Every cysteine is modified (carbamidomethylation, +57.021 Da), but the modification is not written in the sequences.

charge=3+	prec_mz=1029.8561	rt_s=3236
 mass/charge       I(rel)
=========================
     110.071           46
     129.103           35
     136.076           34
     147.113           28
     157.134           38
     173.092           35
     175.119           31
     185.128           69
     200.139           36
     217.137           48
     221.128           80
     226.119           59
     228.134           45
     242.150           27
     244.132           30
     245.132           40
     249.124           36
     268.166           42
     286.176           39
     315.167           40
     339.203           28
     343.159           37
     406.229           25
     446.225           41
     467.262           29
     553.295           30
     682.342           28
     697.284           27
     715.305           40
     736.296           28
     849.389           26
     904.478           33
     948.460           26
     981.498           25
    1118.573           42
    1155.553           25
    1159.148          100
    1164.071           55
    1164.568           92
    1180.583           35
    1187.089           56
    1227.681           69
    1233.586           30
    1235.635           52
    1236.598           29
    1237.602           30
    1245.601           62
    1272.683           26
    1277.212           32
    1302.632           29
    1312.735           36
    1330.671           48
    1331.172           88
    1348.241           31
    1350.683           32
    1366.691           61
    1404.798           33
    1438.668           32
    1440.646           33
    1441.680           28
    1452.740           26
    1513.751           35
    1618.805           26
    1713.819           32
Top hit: IATAAGLYGSNLLEHTEIDHWLEFSATK
Estimated confidence: 0.90
Monoisotopic mass: 3086.5349 Da
Precursor error: +3.7 ppm
Share of listed intensity explained: 44%
Bonds covered: 13 of 27
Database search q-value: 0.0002
Taxon: Bos taurus
Order not fixed by the main ion series: I1-A2, G6-L7, G9-E14, H15-I18, W21-L22, S25-T27
Ion assignments: imm(H) = 110.071, y1-H2O = 129.103, imm(Y) = 136.076, y1 = 147.113, a2 = 157.134, b2 = 185.128, internal-AGL = 242.150, b3-H2O = 268.166, b3 = 286.176, internal-SNL = 315.167, b4-H2O = 339.203, y4 = 406.229, b6-H2O = 467.262, y5 = 553.295, y6 = 682.342, y8 = 981.498, y9 = 1118.573, y20-NH3²⁺ = 1155.553, y20²⁺ = 1164.071, y20²⁺ isotope = 1164.568, b13-H2O = 1227.681, y10 = 1233.586, y21-H2O²⁺ = 1236.598, y21²⁺ = 1245.601, y23²⁺ = 1330.671, y23²⁺ isotope = 1331.172, y14 = 1713.819

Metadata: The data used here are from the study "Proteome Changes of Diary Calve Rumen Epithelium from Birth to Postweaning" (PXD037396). The biological material was derived from Bos taurus. Conditions of this sample: strain: Holstein; material: rumen epithelium. Digestion enzyme: trypsin. Note that the data were acquired on Q Exactive HF with HCD fragmentation.